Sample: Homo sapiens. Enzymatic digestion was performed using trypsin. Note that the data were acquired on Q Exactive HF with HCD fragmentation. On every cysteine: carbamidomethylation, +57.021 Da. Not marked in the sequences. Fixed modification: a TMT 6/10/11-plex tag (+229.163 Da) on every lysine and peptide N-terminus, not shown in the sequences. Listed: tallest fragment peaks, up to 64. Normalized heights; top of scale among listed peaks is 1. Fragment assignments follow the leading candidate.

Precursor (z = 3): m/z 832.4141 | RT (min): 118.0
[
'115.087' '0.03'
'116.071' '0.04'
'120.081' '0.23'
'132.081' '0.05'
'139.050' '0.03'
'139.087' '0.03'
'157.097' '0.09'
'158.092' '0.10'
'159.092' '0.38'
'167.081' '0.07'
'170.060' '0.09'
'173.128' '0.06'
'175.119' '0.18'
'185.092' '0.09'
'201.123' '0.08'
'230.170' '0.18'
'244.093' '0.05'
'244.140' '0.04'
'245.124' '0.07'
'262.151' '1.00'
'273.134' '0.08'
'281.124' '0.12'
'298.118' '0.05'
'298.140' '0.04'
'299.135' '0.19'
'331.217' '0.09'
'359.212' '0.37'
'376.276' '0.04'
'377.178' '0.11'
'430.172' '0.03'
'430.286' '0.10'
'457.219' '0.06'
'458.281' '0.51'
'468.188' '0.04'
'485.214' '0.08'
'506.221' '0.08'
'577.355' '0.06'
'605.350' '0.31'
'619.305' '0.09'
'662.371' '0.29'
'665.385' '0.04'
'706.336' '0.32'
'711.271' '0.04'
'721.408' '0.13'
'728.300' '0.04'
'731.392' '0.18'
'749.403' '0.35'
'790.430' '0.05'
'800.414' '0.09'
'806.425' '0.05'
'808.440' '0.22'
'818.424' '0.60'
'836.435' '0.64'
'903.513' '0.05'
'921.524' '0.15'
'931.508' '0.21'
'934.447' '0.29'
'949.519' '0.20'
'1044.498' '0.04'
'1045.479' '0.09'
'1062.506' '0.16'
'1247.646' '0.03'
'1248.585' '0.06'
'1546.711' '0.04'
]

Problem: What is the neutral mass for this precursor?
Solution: It is 2494.220 Da, since (m/z − 1.00728) × 3 gives that value.

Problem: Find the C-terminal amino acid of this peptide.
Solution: Arginine, i.e. R.

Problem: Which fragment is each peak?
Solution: y2 at 262.151 | b6 at 836.435 | b6-18 at 818.424 | b2 at 458.281 | imm W at 159.092 | b1 at 359.212 | b5 at 749.403 | y6 at 706.336 | b3 at 605.350 | b4 at 662.371 | y8 at 934.447 | imm F at 120.081 | a6 at 808.440 | b7-18 at 931.508 | b7 at 949.519 | int. PSN at 299.135 | cleaved tag at 230.170 | b5-18 at 731.392 | y1 at 175.119 | y9 at 1062.506 | a7 at 921.524 | a5 at 721.408 | int. PSN-18 at 281.124 | y3 at 377.178 | a2 at 430.286 | y1-17 at 158.092 | y9-17 at 1045.479 | y5 at 619.305 | int. PS at 185.092 | a1 at 331.217 | int. PS-28 at 157.097 | int. SL at 201.123 | y4 at 506.221 | int. PSNW at 485.214 | int. PS-18 at 167.081 | y2-17 at 245.124 | int. SL-28 at 173.128 | y10 at 1248.585 | a3 at 577.355 | int. QD at 244.093 | y13 at 1546.711 | y9-18 at 1044.498 | int. PSNWQD at 728.300 | y2-18 at 244.140 | b10 at 1247.646 | int. WQD at 430.172

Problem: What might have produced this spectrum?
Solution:
1. EVFGSSLPSNWQDISLEDSR | 99%